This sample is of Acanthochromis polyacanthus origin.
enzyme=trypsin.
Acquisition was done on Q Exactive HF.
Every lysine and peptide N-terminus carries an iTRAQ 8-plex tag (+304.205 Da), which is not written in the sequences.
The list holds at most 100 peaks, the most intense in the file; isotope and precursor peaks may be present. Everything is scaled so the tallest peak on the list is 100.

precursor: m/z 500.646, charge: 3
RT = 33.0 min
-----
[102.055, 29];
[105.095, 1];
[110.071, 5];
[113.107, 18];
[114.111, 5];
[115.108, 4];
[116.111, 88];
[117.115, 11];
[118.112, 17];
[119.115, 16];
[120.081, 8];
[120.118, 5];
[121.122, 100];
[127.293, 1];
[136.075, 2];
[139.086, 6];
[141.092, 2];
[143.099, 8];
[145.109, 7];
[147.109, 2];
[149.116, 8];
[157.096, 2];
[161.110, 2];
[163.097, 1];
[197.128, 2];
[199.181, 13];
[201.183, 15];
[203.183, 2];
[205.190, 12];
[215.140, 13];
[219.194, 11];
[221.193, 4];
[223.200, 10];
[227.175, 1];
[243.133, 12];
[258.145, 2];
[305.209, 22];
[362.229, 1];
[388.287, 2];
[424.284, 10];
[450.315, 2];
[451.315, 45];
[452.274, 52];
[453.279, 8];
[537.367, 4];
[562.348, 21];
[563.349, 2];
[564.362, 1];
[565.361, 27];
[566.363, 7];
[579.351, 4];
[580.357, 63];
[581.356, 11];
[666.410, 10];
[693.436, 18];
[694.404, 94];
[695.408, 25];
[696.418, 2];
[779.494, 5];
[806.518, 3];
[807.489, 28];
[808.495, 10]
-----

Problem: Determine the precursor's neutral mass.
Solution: Take the m/z, subtract 1.00728, multiply what remains by 3, and you get 1498.916 Da.

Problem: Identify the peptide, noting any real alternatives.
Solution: FIELIEK
Assignment confidence: 99%

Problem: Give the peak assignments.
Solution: 102.055: E immonium; 113.107: reporter ion; 114.111: reporter ion; 115.108: reporter ion; 116.111: reporter ion; 117.115: reporter ion; 118.112: reporter ion; 119.115: reporter ion; 120.118: reporter ion; 121.122: reporter ion; 199.181: int(LI-CO); 215.140: int(IE-CO); 227.175: int(LI); 243.133: int(IE); 305.209: tag ion; 424.284: a(1); 451.315: y(1); 452.274: b(1); 453.279: b(1) 13C; 537.367: a(2); 562.348: y(2)-H2O; 563.349: y(2)-H2O 13C; 565.361: b(2); 566.363: b(2) 13C; 580.357: y(2); 581.356: y(2) 13C; 666.410: a(3); 693.436: y(3); 694.404: b(3); 695.408: b(3) 13C; 779.494: a(4); 806.518: y(4); 807.489: b(4); 808.495: b(4) 13C

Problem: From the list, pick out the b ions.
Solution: b1, b2, b3 and b4.

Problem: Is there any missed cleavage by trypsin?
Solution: There are none.

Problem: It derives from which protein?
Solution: Elongation factor 1-alpha-like (A0A3Q1G054), residues 362 to 368.

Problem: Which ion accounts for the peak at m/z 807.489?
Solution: The m/z 807.489 peak is b(4), meaning the first 4 residues (FIEL), charge 1+.